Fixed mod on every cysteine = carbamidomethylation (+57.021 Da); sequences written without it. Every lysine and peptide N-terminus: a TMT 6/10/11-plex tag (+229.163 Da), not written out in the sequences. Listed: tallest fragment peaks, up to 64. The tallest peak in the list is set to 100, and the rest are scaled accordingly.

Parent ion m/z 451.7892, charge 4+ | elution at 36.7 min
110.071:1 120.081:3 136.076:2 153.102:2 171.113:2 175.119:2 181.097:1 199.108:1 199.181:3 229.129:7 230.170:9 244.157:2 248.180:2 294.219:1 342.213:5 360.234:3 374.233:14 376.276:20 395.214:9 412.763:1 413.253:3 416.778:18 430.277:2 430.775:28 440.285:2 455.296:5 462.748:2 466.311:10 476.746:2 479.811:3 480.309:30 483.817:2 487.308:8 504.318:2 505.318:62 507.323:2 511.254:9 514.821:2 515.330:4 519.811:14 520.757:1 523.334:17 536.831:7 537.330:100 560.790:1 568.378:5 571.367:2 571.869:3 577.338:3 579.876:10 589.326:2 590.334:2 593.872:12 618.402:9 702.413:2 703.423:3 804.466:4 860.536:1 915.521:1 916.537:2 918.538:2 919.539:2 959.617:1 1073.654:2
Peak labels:
* 376.276 = y1 +K
* 505.318 = y2 +E
* 618.402 = y3 +I
* 294.219 = b1 2+ +K
* 374.233 = b2 2+ +C
* 860.536 = b3 +L
* 430.775 = b3 2+
* 959.617 = b4 +V
* 480.309 = b4 2+
* 1073.654 = b5 +N
* 537.330 = b5 2+
* 593.872 = b6 2+ +L
* 487.308 = y2-H2O
* 244.157 = y2-H2O 2+
* 440.285 = internal-LVNL
* 230.170 = cleaved tag
Ranked matches:
1. KCLVNLIEK [very high, 99%]
PTMs: only the fixed ones | Share of listed intensity explained: 61% | Cleavages seen: 8 of 8 | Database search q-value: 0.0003 | Observed mass: 1803.128 Da

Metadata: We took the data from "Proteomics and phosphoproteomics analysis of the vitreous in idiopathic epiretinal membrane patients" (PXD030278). The sample derives from Homo sapiens. Sample conditions: material: vitreous humor. For digestion, trypsin was used. Acquisition details: instrument Orbitrap Exploris 480, fragmentation HCD.